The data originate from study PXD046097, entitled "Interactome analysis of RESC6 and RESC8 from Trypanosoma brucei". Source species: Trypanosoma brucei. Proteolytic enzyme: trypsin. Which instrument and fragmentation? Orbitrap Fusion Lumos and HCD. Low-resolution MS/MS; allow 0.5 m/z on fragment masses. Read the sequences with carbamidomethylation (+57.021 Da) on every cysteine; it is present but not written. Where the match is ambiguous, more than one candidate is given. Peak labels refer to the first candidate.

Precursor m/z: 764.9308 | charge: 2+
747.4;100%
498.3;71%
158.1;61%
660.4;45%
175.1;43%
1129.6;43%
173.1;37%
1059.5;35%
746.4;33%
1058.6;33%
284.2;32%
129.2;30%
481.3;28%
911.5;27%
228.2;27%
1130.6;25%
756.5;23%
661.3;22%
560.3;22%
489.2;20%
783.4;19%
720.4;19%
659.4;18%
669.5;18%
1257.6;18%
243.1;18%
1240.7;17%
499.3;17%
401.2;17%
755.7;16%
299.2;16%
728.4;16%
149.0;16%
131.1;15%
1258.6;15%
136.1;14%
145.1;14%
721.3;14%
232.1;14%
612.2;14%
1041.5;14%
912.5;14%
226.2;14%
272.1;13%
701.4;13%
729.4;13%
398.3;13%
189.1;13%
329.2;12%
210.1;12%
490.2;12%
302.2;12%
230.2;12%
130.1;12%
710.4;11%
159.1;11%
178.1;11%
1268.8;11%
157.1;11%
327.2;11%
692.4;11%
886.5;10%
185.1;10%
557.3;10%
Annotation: y1-NH3 158.1; y1 175.1; y11 1129.6; y11 M+1 1130.6; b7-NH3 or y8-NH3 783.4; y3 401.2; a6 701.4; y1-H2O 157.1
Proposed sequence: KRN[+0.9840]EEAAASAVLIR [unlikely]; alternatively KRNEEAAASAVLIR selected as M+1 [unlikely]
Deamidation and a 13C precursor both add about 1 Da.
Precursor neutral mass: 1527.847 Da